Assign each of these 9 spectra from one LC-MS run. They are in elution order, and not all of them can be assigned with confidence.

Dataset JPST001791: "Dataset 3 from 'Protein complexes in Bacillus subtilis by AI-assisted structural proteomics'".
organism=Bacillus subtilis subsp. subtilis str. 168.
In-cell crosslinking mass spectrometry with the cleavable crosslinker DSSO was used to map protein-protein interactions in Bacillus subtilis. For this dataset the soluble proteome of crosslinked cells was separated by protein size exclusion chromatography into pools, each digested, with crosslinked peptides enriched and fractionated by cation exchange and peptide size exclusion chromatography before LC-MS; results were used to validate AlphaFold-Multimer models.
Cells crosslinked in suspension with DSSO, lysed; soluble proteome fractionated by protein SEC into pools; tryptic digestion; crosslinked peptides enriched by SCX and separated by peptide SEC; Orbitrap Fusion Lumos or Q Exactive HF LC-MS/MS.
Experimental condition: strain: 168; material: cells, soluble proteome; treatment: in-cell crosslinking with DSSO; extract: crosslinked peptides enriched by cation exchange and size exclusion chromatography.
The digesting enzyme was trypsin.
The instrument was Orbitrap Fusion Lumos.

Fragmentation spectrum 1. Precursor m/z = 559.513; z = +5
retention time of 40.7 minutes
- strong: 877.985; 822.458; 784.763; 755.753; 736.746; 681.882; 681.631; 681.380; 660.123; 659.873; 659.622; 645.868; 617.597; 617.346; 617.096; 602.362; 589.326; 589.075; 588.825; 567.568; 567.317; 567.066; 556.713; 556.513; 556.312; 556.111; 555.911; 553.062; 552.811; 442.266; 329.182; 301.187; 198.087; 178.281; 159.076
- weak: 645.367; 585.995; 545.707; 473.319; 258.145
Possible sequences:
  ASGLLSGPEVKPVTENKEELIEAVRK, 0.90
Intensity explained: 38% | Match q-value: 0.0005 | From protein: 6-phosphogluconate dehydrogenase, NADP(+)-dependent, decarboxylating (gndA, P80859) | Position in protein: 299-324
Annotation: 784.763 = y21+++, 556.312 = p-NH3^5 isotope, 659.873 = b14-H2O++, 556.111 = p-NH3^5, 555.911 = p-H2O^5, 755.753 = y20+++, 822.458 = y22+++, 556.513 = p-NH3^5 2nd isotope, 301.187 = a4, 159.076 = b2, 329.182 = b4, 602.362 = y5, 198.087 = b3-H2O, 736.746 = y19+++, 442.266 = b5, 556.713 = p-NH3^5 3rd isotope, 877.985 = y15++, 473.319 = y4, 258.145 = int SGL

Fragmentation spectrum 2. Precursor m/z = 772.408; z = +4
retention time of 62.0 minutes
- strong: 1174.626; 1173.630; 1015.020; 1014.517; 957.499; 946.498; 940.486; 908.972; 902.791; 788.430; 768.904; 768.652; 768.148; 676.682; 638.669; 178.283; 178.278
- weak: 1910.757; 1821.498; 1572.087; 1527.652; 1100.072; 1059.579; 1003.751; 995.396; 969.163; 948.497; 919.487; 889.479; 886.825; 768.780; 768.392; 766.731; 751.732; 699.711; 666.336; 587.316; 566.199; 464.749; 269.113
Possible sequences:
  EREFLLTGLNPPAQAHETKPLTYWFK, 0.60
  other, 0.40
Annotation: 957.499 = y16++, 946.498 = b8, 1015.020 = y17++ isotope, 908.972 = y15++, 768.148 = p-NH3++++, 788.430 = b6, 1014.517 = y17++, 1174.626 = b10 isotope, 676.682 = y17+++, 638.669 = y16+++, 1173.630 = b10, 948.497 = y16-H2O++, 587.316 = b10++, 1059.579 = b9, 464.749 = b8-H2O++, 889.479 = b7

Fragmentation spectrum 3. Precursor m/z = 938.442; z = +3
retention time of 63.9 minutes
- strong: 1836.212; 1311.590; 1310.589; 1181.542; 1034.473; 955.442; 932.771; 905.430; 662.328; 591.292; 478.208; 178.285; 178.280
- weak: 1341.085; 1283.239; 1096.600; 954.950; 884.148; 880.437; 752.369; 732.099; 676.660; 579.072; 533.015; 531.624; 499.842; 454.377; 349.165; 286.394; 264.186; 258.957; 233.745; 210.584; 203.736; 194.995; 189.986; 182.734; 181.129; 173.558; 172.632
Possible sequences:
  VASGM[+15.9949]ELSLKQEDVEFEGWAIEC[+71.0371]R, 0.90
From protein: Biotin carboxylase 1 (accC1, P49787) | Position in protein: 316-339
Annotation: 905.430 = y7, 1034.473 = y8, 662.328 = y5, 955.442 = y15++, 478.208 = y3, 932.771 = p-NH3+++, 1311.590 = b23-NH3++, 591.292 = y4, 1310.589 = y10, 1181.542 = y9, 954.950 = b17++, 349.165 = y2, 752.369 = b14++, 1096.600 = b11-CH4SO

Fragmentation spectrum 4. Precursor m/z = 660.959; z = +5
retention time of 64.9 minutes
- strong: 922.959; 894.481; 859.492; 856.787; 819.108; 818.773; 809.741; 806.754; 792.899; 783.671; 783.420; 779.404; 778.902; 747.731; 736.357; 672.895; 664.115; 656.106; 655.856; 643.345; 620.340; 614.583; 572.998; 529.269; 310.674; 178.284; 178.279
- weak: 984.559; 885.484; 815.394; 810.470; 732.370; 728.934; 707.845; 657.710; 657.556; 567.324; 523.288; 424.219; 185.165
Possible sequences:
  GLFITHGHEDHIGGIPYLLRQVNIPVYGGK, 0.90
Intensity explained: 44% | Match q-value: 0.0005 | From protein: Ribonuclease J1 (rnjA, Q45493) | Position in protein: 69-98
Annotation: 620.340 = y6, 856.787 = b23+++, 792.899 = b15++, 310.674 = y6++, 819.108 = b22+++ isotope, 894.481 = b24+++, 572.998 = y15+++, 922.959 = b17++, 818.773 = b22+++, 736.357 = b14++, 728.934 = y13++, 657.556 = p-NH3^5, 523.288 = y5, 707.845 = b13++, 810.470 = y14++, 424.219 = y4

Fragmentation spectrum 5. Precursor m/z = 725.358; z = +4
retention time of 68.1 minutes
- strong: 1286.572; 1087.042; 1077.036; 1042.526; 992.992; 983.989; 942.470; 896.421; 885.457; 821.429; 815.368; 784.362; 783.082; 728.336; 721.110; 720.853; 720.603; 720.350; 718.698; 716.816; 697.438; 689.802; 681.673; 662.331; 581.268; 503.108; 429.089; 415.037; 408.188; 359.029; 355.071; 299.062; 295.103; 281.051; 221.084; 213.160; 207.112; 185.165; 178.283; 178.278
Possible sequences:
  VLGILNKQEYDHMVQDTVSFYENR, 0.90
Intensity explained: 44% | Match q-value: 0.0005 | From protein: Putative NAD(P)H nitroreductase MhqN (mhqN, P96692) | Position in protein: 99-122
Annotation: 815.368 = y6, 581.268 = y4, 992.992 = b17++, 983.989 = b17-H2O++, 942.470 = b16++, 721.110 = p-H2O++++ isotope, 720.853 = p-H2O++++, 728.336 = y5, 1077.036 = b19-H2O++, 408.188 = y6++, 1042.526 = b18++, 896.421 = y7-H2O, 662.331 = b17+++, 213.160 = b2, 185.165 = a2

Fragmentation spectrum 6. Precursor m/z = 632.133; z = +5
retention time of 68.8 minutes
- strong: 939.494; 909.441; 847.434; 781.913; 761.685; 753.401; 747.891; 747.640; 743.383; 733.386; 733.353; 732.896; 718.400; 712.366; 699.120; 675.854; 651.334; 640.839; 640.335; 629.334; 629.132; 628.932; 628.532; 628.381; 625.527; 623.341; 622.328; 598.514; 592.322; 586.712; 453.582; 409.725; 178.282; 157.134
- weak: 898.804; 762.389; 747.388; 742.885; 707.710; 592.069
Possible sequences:
  GLGHTGGTIDKLEAIMGFHVELTKDEFIK, 0.90
Intensity explained: 31% | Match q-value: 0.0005 | From protein: Pyrimidine-nucleoside phosphorylase (pdp, P39142) | Position in protein: 113-141
Annotation: 628.532 = p-H2O^5, 781.913 = y13++, 847.434 = y14++, 675.854 = b14++, 909.441 = b10, 651.334 = y5, 939.494 = y16++, 586.712 = y26^5, 640.839 = b13++ isotope, 640.335 = b13++, 753.401 = y12++, 453.582 = y11+++

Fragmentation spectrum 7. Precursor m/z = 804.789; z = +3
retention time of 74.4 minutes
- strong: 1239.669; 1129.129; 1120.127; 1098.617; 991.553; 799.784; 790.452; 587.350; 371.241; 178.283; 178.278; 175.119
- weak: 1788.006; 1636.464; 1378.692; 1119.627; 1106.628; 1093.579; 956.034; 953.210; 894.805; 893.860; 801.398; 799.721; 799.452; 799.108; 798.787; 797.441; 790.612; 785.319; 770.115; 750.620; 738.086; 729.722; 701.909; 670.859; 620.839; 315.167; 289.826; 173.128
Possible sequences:
  SLNVALRQELDLFVC[+71.0371]LRPVR, 0.90
From protein: Isocitrate dehydrogenase [NADP] (icd, P39126) | Position in protein: 104-123
Annotation: 587.350 = y9++, 1239.669 = b11, 1120.127 = b19++ isotope, 991.553 = y16-NH3++, 371.241 = y3, 175.119 = y1, 956.034 = y15-NH3++, 1119.627 = b19++, 797.441 = y6-NH3, 173.128 = a2, 799.108 = p-NH3+++, 1106.628 = y18++, 738.086 = y18+++, 315.167 = b3, 798.787 = p-H2O+++

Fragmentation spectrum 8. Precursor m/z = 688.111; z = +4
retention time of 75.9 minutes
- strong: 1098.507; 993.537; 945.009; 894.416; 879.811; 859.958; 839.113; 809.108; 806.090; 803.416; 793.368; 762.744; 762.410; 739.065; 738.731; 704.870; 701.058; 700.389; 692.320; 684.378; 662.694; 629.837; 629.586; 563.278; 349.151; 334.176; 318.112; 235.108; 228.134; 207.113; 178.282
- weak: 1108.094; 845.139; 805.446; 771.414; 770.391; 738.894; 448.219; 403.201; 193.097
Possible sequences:
  SFVMADLPGLIEGAHQGVGLGHQFLR, 0.90
Intensity explained: 67% | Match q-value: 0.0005 | From protein: GTPase Obg (obg, P20964) | Position in protein: 207-232
Annotation: 662.694 = y19+++, 993.537 = y19++, 207.113 = a2, 235.108 = b2, 334.176 = b3, 762.744 = y22+++ isotope, 806.090 = y23+++, 839.113 = y24+++, 739.065 = y21+++ isotope, 762.410 = y22+++, 629.837 = y24++++ isotope, 700.389 = y5, 318.112 = int MAD, 803.416 = y15++, 629.586 = y24++++, 859.958 = y16++, 228.134 = int GLG, 945.009 = y18++, 738.731 = y21+++, 738.894 = y14++

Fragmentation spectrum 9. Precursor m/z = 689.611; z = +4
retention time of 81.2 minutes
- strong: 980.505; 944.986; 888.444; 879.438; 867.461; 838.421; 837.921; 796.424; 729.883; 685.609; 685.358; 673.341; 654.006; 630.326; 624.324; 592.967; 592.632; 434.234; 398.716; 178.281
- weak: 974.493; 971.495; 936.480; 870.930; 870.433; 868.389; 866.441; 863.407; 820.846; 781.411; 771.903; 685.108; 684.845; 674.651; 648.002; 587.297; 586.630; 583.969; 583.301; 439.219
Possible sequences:
  KTTQWSEIKNEITDTLAPFLYEK, 0.90
Intensity explained: 79% | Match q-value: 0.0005 | From protein: Ribonuclease J1 (rnjA, Q45493) | Position in protein: 519-541
Annotation: 796.424 = y6, 888.444 = b15++, 398.716 = y6++, 867.461 = y7, 944.986 = b16++, 838.421 = b14++ isotope, 879.438 = b15-H2O++, 980.505 = b17++, 654.006 = b17+++, 837.921 = b14++, 685.358 = p-NH3++++, 592.967 = b15+++ isotope, 434.234 = y7++, 729.883 = b12++, 592.632 = b15+++, 630.326 = b16+++, 685.609 = p-NH3++++ isotope, 673.341 = b11++, 936.480 = b16-NH3++, 439.219 = y3, 974.493 = b8, 971.495 = b17-H2O++, 685.108 = p-H2O++++